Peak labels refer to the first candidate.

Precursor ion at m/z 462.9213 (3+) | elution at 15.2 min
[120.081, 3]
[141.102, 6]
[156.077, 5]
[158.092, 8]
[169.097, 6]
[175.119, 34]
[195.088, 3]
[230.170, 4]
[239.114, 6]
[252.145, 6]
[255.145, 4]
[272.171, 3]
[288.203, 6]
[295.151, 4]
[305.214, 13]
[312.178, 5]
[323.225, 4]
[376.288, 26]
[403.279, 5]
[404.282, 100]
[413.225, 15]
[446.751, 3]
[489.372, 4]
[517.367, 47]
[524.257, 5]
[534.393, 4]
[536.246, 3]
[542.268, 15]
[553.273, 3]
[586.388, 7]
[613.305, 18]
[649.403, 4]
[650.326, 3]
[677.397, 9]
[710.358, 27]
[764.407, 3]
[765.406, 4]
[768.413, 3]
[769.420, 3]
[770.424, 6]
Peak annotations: [(175.119, "y1+"), (312.178, "y2+"), (413.225, "y3+"), (542.268, "y4+"), (613.305, "y5+"), (710.358, "y6+"), (404.282, "b1+"), (517.367, "b2+"), (677.397, "b3+"), (158.092, "y1-NH3+"), (295.151, "y2-NH3+"), (524.257, "y4-H2O+"), (376.288, "a1+"), (489.372, "a2+"), (649.403, "a3+"), (141.102, "internal PA-CO"), (169.097, "internal PA"), (239.114, "internal TH"), (536.246, "internal PAETH"), (305.214, "tag ion")]
Matches:
  [TMTpro]-VLC[Carbamidomethyl]PAETHR: 99%
Modifications: a TMTpro tag on the N-terminus and carbamidomethylation on C3; Chemical formula: C53[13C]7H100N16[15N]2O17S; Calculated mass: 1385.7410 Da; Matched intensity: 81%; Bonds covered: 8 of 8; From protein: von Willebrand factor A domain-containing protein 8 (Vwa8, A0A0G2K3W1); Taxon: Rattus norvegicus; Observed mass: 1385.742 Da; Order taken from the database: none

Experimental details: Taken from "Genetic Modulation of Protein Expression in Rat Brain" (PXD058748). organism=Rattus norvegicus. Conditions of this sample: material: whole brain. Digestion of the proteins employed trypsin. Fragmentation was carried out by HCD, with Orbitrap Fusion as the instrument.